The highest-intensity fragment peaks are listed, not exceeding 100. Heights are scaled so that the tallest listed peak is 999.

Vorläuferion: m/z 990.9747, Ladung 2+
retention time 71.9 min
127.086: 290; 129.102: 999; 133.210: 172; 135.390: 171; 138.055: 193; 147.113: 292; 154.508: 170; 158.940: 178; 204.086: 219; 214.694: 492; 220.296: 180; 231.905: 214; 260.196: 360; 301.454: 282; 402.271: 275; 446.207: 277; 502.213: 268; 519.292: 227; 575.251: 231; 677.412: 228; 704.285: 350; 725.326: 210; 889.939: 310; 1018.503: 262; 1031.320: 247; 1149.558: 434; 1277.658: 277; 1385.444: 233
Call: AMKDEEKMEIQEMQLK, probability 50% / AMKDEEKMELQEMQLK, probability 50%
Mass alone cannot separate the I and L versions.
Precursor neutral mass: 1979.935 Da
Matched peaks (best match): {"129.102": "y1-H2O", "147.113": "y1", "260.196": "y2", "446.207": "b4", "502.213": "internal KDEE", "519.292": "y4", "575.251": "b5", "704.285": "b6", "889.939": "y14^2", "1149.558": "y9", "1277.658": "y10"}

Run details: The sample under study is from Sus scrofa domesticus. Protein cleavage by trypsin. Peptides were fragmented with HCD and the spectra were recorded on Q Exactive HF.